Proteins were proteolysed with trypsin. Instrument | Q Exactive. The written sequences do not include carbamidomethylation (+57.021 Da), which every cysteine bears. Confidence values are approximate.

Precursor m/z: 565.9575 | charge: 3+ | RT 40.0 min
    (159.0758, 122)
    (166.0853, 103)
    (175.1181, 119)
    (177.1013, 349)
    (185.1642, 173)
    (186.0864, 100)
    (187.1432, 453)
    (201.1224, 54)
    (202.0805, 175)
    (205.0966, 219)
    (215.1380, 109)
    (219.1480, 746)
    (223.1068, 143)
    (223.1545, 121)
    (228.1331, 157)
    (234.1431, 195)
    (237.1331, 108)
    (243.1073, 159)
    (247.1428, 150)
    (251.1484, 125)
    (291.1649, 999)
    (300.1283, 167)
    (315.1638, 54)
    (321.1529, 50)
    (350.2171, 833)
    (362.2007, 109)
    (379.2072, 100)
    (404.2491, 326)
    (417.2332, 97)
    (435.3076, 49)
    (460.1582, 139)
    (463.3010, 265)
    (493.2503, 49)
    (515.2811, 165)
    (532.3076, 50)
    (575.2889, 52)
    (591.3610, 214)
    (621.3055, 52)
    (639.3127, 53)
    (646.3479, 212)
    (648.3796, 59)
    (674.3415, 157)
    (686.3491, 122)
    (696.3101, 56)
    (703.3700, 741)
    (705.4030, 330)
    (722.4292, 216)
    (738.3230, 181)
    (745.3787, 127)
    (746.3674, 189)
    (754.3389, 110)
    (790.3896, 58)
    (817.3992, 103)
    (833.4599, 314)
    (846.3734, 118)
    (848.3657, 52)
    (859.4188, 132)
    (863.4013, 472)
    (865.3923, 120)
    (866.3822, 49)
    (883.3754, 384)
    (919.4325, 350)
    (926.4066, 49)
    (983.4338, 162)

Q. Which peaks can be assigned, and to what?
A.
- 234.14: y2
- 291.16: y3
- 404.25: y4
- 532.31: y5
- 646.35: y6
- 703.37: y7
- 863.40: y8
- 350.22: b3
- 648.38: b6
- 705.40: b7
- 833.46: b8
- 417.23: b8^2+
- 515.28: y5-NH3
- 315.16: y6-NH3^2+
- 686.35: y7-NH3
- 846.37: y8-NH3
- 185.16: a2
- 186.09: internal GQ
- 228.13: internal VQ
- 237.13: internal VH
- 243.11: internal NQ
- 300.13: internal GNQ
- 460.16: internal QCGN

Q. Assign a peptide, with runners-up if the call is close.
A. IVHVQAGQCGNQIGSK [near certain, 99%]